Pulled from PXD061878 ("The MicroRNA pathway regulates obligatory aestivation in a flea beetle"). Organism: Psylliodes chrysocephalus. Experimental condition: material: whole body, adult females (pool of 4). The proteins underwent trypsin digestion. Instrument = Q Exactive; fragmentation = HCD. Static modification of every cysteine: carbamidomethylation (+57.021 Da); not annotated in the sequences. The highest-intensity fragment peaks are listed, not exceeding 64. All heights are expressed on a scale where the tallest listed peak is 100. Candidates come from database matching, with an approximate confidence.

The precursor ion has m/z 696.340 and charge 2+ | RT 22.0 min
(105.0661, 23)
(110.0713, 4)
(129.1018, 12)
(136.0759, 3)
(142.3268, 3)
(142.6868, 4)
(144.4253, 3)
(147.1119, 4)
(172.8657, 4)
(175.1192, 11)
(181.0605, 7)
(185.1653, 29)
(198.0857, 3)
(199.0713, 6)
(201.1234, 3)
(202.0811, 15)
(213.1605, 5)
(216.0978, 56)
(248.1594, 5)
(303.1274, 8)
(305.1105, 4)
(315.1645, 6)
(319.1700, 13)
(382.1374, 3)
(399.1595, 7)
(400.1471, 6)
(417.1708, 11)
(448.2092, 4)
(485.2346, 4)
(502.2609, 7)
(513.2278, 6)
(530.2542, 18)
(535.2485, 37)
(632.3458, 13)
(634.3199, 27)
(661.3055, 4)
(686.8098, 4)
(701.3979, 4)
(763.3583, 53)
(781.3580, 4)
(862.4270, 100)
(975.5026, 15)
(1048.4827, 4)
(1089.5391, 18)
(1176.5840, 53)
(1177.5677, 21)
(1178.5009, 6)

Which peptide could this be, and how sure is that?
{"SQSNIVEVSESGR": "confident"}

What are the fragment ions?
175.1192 y1 | 185.1653 int(IV-CO) | 198.0857 b2-H2O | 199.0713 b2-NH3 | 202.0811 int(SN) | 213.1605 int(IV) | 216.0978 b2 | 303.1274 b3 | 315.1645 int(SNI) | 319.1700 y3 | 399.1595 b4-H2O | 400.1471 b4-NH3 | 417.1708 b4 | 448.2092 y4 | 502.2609 a5 | 513.2278 b5-NH3 | 530.2542 b5 | 535.2485 y5 | 634.3199 y6 | 763.3583 y7 | 862.4270 y8 | 975.5026 y9 | 1089.5391 y10 | 1176.5840 y11

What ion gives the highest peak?
The peak at m/z 862.4270 belongs to y8, i.e. the last 8 residues (VEVSESGR), charge 1+.

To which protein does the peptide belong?
Arf-GAP domain-containing protein (PSYICH_LOCUS1808, A0A9P0CFX8), residues 165 to 177.